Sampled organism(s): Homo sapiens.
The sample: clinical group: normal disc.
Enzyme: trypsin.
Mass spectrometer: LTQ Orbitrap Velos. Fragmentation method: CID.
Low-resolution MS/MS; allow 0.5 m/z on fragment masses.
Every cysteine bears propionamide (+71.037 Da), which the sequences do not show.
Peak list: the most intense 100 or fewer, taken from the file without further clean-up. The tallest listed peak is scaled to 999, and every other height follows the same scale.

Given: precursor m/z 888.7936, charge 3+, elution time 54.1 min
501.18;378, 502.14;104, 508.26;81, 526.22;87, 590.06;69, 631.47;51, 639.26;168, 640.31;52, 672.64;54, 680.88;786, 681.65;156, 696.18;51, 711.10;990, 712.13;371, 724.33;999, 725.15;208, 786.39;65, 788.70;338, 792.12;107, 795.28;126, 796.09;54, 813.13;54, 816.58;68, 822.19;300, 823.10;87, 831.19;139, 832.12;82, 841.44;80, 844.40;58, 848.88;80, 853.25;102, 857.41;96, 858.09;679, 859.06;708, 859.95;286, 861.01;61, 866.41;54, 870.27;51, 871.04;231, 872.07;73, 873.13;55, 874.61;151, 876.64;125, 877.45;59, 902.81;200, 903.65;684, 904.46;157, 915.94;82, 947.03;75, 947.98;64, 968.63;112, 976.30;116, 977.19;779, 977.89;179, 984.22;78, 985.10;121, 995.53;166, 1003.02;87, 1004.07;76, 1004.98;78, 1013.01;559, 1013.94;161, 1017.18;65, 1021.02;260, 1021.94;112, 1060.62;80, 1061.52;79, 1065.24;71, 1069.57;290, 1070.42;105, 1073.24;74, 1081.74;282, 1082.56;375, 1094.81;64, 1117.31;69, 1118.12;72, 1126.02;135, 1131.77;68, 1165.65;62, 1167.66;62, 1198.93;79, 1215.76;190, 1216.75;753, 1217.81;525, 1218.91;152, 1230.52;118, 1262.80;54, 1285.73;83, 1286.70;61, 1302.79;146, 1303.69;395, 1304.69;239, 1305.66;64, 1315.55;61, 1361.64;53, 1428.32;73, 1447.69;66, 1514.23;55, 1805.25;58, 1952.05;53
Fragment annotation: y(5) (501.18); y(5) 13C (502.14); b(5)-H2O (508.26); b(5) (526.22); b(6) (639.26); b(6) 13C (640.31); y(12)++ (680.88); b(7) (696.18); y(7) (711.10); y(7) 13C (712.13); y(13)++ (724.33); b(16)++ or y(15)-H2O++ (822.19); y(15)++ (831.19); b(8)-H2O or y(8)-NH3 (841.44); y(8) (858.09); y(16)++ (874.61); y(17)++ (902.81); b(17)++ (903.65); b(18)++ (977.19); y(19)++ (1013.01); y(20)-H2O++ (1060.62); y(20)++ (1069.57); y(21)++ (1126.02); b(12) (1216.75); b(12) 13C (1217.81); b(23)++ (1230.52); b(13) (1303.69); b(13) 13C (1304.69); y(13) (1447.69)
Rank 1: LEGLLLGYGSNVSPNQYFPLPAEGK isolated at M+1
Probability: 90%
Modifications: none
Calculated monoisotopic mass: 2662.3643 Da
Explained intensity: 56%
Bond coverage: 13 of 24
Protein: Target of Nesh-SH3 (ABI3BP, Q7Z7G0)
Organism: Homo sapiens
Neutral mass: 2663.359 Da (M+1 peak)